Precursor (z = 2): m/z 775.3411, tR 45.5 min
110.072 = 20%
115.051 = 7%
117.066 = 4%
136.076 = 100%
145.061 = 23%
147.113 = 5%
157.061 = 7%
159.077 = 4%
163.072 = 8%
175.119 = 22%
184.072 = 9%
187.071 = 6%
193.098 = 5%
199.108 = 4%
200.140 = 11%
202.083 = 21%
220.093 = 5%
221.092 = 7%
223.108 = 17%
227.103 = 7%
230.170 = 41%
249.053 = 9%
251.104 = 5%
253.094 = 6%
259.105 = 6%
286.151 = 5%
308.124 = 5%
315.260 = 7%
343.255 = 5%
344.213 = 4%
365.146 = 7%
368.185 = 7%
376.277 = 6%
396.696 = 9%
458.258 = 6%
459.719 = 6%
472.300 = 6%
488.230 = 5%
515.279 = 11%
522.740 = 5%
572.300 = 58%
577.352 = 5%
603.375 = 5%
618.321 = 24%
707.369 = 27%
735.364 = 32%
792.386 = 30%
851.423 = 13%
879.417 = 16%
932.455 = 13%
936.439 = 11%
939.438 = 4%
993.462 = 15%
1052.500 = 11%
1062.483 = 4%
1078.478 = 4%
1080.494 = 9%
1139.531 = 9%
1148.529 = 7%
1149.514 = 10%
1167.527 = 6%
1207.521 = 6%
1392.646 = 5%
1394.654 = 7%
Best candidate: [TMT6plex]-GGGGGGYGSGGSSYGSG
Conf.: confident
Close rivals: none in contention
Monoisotopic mass: 1548.6644 Da
Error: +2.1 ppm
Matched intensity: 67%
Backbone bonds with an ion: 13 of 16
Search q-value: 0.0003
Measured neutral mass: 1548.668 Da
Explained peaks:
mz,ion
163.072,y2+
220.093,y3+
344.213,b2+
458.258,b4+
515.279,b5+
572.300,b6+
735.364,b7+
792.386,b8+
879.417,b9+
936.439,b10+
993.462,b11+
1080.494,b12+
1167.527,b13+
145.061,y2-H2O+
202.083,y3-H2O+
365.146,y4-H2O+
1062.483,b12-H2O+
1149.514,b13-H2O+
707.369,a7+
851.423,a9+
1052.500,a12+
1139.531,a13+
115.051,internal GG
193.098,internal GY-CO
221.092,internal GY
223.108,internal SY-CO
251.104,internal SY
259.105,internal GSGG
308.124,internal YGS
136.076,imm(Y)
230.170,tag ion

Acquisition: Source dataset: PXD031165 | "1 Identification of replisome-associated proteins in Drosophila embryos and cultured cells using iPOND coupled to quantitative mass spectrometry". This sample is of Drosophila melanogaster origin. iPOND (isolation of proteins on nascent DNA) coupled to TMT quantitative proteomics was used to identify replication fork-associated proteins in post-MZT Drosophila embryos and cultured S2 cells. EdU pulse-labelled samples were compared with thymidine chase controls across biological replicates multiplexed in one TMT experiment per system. Recorded for this sample: extract: iPOND streptavidin pull-down of EdU-labelled nascent chromatin; multiplexed conditions: EdU pulse and thymidine chase replicates. Digestion protease: trypsin. The fragments were produced by HCD.